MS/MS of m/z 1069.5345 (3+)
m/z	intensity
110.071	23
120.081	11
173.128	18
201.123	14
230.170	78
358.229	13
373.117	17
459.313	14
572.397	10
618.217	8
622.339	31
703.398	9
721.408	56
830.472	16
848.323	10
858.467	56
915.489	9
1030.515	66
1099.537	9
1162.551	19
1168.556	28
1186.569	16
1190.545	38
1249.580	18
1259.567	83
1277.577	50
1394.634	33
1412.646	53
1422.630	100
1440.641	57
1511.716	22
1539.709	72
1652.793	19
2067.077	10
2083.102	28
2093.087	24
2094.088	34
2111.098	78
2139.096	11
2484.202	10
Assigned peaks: 358.229 = b1 | 622.339 = b3 | 721.408 = b4 | 858.467 = b5 | 915.489 = b6 | 1030.515 = b7 | 1190.545 = b8 | 1277.577 = b9 | 1440.641 = b10 | 1539.709 = b11 | 1652.793 = b12 | 2111.098 = b14 | 703.398 = b4-H2O | 1259.567 = b9-H2O | 1422.630 = b10-H2O | 2093.087 = b14-H2O | 2094.088 = b14-NH3 | 830.472 = a5 | 1162.551 = a8 | 1249.580 = a9 | 1412.646 = a10 | 1511.716 = a11 | 2083.102 = a14 | 173.128 = internal-TV-CO | 201.123 = internal-TV | 373.117 = internal-PC(+57.02)D | 459.313 = internal-TK(+229.16) | 572.397 = internal-LTK(+229.16) | 618.217 = internal-PC(+57.02)DSSA | 110.071 = imm. H | 120.081 = imm. F | 230.170 = whole tag
Candidate peptides: {"(+229.16)-QYTVHGDC(+57.02)SYVLTK(+229.16)PC(+57.02)DSSAFTVL": 0.99}
Modifications: a TMT 6/10/11-plex tag on the N-terminus, carbamidomethylation on C8, a TMT 6/10/11-plex tag on K14 and carbamidomethylation on C16 | Elemental formula: C136[13C]8H222N32[15N]2O44S2 | Calculated monoisotopic mass: 3205.5830 Da | Precursor mass error: -0.4 ppm | Share of listed intensity explained: 90% | Backbone bonds with an ion: 12 of 23 | Peptide ends: one end was not made by the enzyme | Order not shown by the fragments: Y2-T3, T13-K14, P15-L24

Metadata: The biological material was derived from Homo sapiens. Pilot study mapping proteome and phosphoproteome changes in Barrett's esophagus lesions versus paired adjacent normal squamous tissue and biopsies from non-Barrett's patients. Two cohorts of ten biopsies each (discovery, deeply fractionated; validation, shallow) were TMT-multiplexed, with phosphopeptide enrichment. Recorded for this sample: material: esophageal biopsy; multiplexed: Barrett's esophagus, paired adjacent normal and non-Barrett's control biopsies. Enzymatic digestion was performed using trypsin. Measurements were performed with Q Exactive HF-X as the instrument. Processing: isotope clusters collapsed and converted to charge 1; other peaks left as measured.